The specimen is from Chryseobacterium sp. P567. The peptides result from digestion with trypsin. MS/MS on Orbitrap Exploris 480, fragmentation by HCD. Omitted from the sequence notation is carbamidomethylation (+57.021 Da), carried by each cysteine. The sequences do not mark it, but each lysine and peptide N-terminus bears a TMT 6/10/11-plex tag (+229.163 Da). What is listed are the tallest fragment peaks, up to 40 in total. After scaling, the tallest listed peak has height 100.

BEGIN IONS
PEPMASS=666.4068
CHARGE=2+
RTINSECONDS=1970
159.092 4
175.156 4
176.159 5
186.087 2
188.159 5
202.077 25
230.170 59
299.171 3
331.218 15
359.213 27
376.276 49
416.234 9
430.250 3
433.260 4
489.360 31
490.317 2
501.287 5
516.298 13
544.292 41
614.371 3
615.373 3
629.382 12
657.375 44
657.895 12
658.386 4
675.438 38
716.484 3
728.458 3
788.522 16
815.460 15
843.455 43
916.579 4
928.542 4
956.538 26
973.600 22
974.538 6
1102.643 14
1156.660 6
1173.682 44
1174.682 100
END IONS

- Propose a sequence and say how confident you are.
  EGQLWIK
Confidence: confident

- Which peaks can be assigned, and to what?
  cleaved tag 230.170
y1 376.276
b4 657.375
b5 843.455
b3 544.292
y3 675.438
y2 489.360
b1 359.213
b6 956.538
y6 973.600
y4 788.522
a5 815.460
a1 331.218
a3 516.298
a4 629.382
precursor-17(2+) 657.895
b2 416.234
y5 916.579
a6 928.542
imm W 159.092
internal-GQL 299.171
internal-GQ 186.087

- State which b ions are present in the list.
  b1, b2, b3, b4, b5 and b6.

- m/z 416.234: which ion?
  m/z 416.234: b2, the first 2 residues (EG), charge 1+.

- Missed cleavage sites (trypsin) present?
  No, none.

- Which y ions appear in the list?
  y1, y2, y3, y4, y5 and y6.